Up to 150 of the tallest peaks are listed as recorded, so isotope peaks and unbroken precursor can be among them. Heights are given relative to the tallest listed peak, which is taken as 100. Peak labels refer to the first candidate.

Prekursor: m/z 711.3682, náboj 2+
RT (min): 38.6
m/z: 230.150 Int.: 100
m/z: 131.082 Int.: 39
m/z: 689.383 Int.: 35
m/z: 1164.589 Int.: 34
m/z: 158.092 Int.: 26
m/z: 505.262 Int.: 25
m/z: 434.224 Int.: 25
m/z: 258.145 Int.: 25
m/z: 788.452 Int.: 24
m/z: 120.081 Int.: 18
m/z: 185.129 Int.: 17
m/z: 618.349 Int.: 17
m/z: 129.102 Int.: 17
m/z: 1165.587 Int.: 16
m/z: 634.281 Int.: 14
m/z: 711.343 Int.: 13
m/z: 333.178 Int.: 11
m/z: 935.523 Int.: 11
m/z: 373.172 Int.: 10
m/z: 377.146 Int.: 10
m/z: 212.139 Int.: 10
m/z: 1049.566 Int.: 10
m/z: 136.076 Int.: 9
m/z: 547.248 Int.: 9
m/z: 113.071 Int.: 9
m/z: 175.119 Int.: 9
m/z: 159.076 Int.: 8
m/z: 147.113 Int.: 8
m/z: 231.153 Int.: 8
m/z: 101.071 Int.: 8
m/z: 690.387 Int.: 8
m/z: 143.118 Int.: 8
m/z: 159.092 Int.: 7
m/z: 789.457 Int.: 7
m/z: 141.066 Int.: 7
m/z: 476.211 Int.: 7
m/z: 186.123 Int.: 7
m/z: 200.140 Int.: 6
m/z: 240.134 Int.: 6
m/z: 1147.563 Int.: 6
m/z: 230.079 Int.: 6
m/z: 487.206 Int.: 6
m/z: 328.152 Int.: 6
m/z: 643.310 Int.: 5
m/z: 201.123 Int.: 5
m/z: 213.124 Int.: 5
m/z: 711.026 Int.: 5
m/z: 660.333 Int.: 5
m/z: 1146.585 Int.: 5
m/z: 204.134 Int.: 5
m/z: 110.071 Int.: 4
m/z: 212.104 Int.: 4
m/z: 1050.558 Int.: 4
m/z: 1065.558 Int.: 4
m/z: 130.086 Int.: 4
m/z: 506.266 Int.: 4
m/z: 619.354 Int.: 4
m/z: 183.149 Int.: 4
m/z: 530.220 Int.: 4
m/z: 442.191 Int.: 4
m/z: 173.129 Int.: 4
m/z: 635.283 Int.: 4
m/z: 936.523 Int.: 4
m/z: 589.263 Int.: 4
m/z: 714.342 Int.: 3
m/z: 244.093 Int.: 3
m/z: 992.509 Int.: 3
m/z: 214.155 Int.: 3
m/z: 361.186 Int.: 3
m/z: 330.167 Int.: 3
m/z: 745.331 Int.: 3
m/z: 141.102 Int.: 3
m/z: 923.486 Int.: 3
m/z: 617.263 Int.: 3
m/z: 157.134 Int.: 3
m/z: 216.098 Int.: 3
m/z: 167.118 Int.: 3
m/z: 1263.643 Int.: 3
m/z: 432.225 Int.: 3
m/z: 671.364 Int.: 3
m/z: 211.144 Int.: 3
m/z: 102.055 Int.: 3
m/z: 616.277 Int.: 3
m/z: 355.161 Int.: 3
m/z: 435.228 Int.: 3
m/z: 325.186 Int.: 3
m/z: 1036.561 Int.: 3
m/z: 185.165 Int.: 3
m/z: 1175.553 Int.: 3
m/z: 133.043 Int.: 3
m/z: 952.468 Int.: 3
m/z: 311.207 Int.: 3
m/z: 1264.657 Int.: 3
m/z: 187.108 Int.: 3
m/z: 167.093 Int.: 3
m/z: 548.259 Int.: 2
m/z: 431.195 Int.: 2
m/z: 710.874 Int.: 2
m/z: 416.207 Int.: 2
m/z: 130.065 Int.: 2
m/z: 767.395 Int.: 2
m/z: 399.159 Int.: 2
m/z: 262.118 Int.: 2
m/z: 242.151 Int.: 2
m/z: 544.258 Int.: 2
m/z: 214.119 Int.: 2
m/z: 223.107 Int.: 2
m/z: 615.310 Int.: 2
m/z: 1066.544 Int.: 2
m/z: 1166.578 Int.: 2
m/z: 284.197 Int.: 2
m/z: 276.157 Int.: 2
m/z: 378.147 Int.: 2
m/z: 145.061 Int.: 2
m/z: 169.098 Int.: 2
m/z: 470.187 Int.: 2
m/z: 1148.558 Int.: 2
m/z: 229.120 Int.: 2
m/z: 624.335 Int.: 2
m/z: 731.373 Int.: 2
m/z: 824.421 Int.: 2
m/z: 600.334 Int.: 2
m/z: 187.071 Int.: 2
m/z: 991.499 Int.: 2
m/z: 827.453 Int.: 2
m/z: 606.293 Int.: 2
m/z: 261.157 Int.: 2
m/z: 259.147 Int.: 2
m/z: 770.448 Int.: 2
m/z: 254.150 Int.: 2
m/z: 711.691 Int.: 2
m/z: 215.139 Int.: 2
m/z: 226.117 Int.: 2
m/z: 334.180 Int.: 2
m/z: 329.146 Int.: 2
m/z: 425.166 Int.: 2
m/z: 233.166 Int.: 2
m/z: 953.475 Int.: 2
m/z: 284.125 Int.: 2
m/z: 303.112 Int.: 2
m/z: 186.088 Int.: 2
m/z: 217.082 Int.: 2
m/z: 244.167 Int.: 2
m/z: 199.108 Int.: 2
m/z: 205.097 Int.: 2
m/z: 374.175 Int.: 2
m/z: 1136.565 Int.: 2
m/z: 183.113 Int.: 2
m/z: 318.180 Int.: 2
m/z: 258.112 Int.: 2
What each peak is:
y1 147.113
y2 276.157
y3 333.178
y4 434.224
y5 505.262
y6 618.349
y7 689.383
y8 788.452
y9 935.523
y10 1049.566
y11 1164.589
y12 1263.643
b1 159.076
b2 258.145
b3 373.172
b5 634.281
b11 1146.585
y1-H2O 129.102
y1-NH3 130.086
y6-H2O 600.334
y7-H2O 671.364
y8-H2O 770.448
y11-NH3 1147.563
b2-H2O 240.134
b3-H2O 355.161
b4-NH3 470.187
b5-H2O 616.277
b5-NH3 617.263
a1 131.082
a2 230.150
a5 606.293
int(AL-CO) 157.134
int(AL) 185.129
int(GE) 187.071
int(DN) 230.079
int(NF) 262.118
int(VAL) 284.197
int(FVA) 318.180
int(VDN) 329.146
int(NFV) 361.186
int(DNF) 377.146
int(NFVA) 432.225
int(VDNF) 476.211
immonium E 102.055
immonium F 120.081
a2 M+1 231.153
b2 M+1 259.147
y3 M+1 334.180
b3 M+1 374.175
int(DNF) M+1 378.147
y4 M+1 435.228
y5 M+1 506.266
y6 M+1 619.354
b5 M+1 635.283
y7 M+1 690.387
y8 M+1 789.457
y9 M+1 936.523
y11-NH3 M+1 1148.558
y11 M+1 1165.587
y12 M+1 1264.657
First choice: [+57.0215]-TVDNFVALATGEK (moderate)
Measured neutral mass: 1420.722 Da

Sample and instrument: The sample was sourced from Equus caballus. Digested with trypsin. The instrument was Q Exactive HF, and the fragmentation method was HCD.